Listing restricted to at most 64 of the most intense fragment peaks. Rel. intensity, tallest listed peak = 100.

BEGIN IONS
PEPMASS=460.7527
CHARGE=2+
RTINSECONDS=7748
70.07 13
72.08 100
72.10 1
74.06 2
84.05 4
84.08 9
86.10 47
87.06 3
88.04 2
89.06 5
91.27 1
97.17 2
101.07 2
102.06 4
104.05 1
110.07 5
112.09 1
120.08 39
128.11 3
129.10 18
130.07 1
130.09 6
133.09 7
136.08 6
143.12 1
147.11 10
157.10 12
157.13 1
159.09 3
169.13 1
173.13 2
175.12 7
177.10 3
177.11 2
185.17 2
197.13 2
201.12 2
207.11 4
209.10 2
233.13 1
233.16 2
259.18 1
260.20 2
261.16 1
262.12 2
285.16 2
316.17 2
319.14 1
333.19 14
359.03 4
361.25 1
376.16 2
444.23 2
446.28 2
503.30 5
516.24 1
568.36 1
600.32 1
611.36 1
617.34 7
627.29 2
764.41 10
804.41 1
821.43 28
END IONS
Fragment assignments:
72.08  imm(V)
84.08  imm(K-NH3)
86.10  imm(L/I)
87.06  imm(N)
120.08  imm(F)
129.10  a2
130.09  y1-NH3
147.11  y1
157.10  b2
159.09  imm(W)
262.12  FN internal
285.16  NGI internal
316.17  y2-NH3
319.14  GFN internal
333.19  y2
376.16  GFNG internal
446.28  y3
503.30  y4
600.32  y5-NH3
617.34  y5
764.41  y6
804.41  y7-NH3
821.43  y7
Best match: VGFNGIWK 99%
Chemical formula: C45H65N11O10
Monoisotopic mass: 919.4916 Da
Error: -0.8 ppm
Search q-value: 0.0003

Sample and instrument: Biological source: Drosophila melanogaster. Experimental condition: strain: S2R+; material: cells; genotype: control knockdown (lacZ dsRNA). Digest: trypsin. Acquisition details: instrument Q Exactive Plus, fragmentation HCD.